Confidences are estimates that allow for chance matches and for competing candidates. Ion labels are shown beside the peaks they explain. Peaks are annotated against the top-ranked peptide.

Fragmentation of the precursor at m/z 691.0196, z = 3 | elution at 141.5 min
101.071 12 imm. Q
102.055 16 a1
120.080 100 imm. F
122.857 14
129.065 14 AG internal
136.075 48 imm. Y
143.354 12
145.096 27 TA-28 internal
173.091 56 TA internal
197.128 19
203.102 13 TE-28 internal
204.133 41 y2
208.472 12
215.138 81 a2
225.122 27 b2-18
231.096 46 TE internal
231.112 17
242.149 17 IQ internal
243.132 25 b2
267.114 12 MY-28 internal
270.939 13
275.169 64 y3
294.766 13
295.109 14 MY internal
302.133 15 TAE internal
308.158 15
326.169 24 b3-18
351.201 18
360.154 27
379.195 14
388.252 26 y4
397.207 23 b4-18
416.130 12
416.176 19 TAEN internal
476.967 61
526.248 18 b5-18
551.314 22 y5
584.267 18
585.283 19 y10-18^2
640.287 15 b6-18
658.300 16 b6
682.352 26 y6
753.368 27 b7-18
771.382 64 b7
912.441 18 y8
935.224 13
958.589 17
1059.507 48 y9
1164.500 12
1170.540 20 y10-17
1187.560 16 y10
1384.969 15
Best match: EITAENIIQFTEMYLAGK
Confidence: 99%
Theoretical neutral mass: 2070.0343 Da | Precursor mass error: +1.3 ppm | Explained intensity: 76% | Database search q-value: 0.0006 | From protein: Protein disulfide-isomerase (pdi, A0A1S0S010) | Taxon: Brugia malayi

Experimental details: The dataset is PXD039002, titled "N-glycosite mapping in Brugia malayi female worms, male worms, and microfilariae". The sample derives from Brugia malayi. Recorded for this sample: material: whole worms; time: adult female; treatment: PNGase F deglycosylation in 18O water; extract: total tryptic peptides (no enrichment). The digest was prepared with trypsin. Which instrument and fragmentation? Q Exactive and HCD.